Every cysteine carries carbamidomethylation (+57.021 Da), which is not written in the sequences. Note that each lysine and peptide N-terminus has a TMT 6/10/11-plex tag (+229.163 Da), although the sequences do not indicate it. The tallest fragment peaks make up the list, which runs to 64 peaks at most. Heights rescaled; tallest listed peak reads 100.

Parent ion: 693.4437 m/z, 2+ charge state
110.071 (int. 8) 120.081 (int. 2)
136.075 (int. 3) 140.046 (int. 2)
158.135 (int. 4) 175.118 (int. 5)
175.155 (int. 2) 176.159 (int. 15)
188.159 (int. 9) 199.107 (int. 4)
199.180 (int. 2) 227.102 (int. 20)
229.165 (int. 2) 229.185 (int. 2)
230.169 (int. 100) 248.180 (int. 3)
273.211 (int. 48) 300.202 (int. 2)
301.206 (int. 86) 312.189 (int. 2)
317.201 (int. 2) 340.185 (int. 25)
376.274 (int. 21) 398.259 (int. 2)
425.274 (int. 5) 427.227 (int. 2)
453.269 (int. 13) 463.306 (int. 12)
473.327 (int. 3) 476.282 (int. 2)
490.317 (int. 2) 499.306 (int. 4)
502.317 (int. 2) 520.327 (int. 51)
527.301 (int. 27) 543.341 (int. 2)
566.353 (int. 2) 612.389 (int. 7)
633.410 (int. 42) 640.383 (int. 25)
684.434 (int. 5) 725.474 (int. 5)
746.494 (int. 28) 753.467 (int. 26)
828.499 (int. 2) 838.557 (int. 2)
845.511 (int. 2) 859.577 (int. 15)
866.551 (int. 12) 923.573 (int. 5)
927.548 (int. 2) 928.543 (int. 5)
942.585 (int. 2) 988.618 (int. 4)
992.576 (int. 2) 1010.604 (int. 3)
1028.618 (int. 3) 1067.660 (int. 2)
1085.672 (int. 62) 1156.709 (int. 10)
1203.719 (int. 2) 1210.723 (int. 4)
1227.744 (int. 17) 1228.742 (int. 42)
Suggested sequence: APEIIIGSK - 99%
Molecular formula: C58[13C]8H114N12[15N]2O17 | Monoisotopic mass: 1384.8695 Da | Protein: Serine/threonine-protein kinase PRP4 homolog (NEMVEDRAFT_v1g86706, A7RMP9) | Protein positions: 352-360 | Neutral mass: 1384.873 Da
Fragment ions:
intact tag	230.169
b1	301.206
y8	1085.672
y3	520.327
a1	273.211
y4	633.410
y5	746.494
b3	527.301
b5	753.467
internal-PEI	340.185
b4	640.383
y1	376.274
internal-PE	227.102
y6	859.577
internal-PEII	453.269
b6	866.551
y2	463.306
a4	612.389
a5	725.474
p-H2O 2+	684.434
b7	923.573
a3	499.306
y7	988.618
internal-PE-CO	199.107
b8	1010.604
b2	398.259
y8 2+	543.341
y8-H2O	1067.660
internal-PEIII	566.353
a6	838.557
y3-H2O	502.317

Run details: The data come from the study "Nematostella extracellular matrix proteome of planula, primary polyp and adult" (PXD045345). The origin of the sample is Nematostella vectensis. Sample conditions: material: decellularized mesoglea (extracellular matrix). Cleaved with trypsin. These spectra were measured on Q Exactive.